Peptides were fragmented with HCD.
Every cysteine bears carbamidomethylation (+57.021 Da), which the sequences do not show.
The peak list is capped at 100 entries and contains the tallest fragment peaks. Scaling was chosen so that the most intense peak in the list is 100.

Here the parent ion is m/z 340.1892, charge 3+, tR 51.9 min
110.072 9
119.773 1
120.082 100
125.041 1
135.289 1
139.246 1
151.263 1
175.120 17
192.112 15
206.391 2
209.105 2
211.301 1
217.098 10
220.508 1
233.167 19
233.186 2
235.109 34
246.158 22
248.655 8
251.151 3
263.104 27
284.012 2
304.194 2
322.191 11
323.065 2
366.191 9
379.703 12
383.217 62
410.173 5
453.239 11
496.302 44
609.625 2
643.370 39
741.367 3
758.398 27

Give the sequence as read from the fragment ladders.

With m/z 340.1892 and charge 3+, the precursor has a neutral mass of 1017.546 Da.

Start at 19.018 (water plus a proton) and follow the y series from the C-terminus:
y1 175.120: +156.102 = R
y2 246.158: +71.038 = A
y3 383.217: +137.059 = H
y4 496.302: +113.085 = L/I
y5 643.370: +147.068 = F
y6 758.398: +115.028 = D
Difference between MH+ and the last y ion: 260.16 = a gap consistent with F + L/I

The steps fix {260.16}DFLHAR, where a mass stands for residues that they leave open. Any L could be I.

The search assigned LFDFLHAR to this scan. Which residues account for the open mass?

260.16: LF, 260.152 by calculation
Whole peptide: calculated 1017.540 Da, measured 1017.546.

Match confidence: 99%
Interpreted peaks:
Imm-F: 120.082
y3: 383.217
y4: 496.302
y5: 643.370
int(FD-CO): 235.109
y6: 758.398
int(FD): 263.104
y2: 246.158
a2: 233.167
y1: 175.120
y3++: 192.112
y6++: 379.703
y7++: 453.239
y5++: 322.191
Imm-H: 110.072
y3-NH3: 366.191
y4++: 248.655
int(FDF): 410.173
int(LH): 251.151
y6-NH3: 741.367
int(HA): 209.105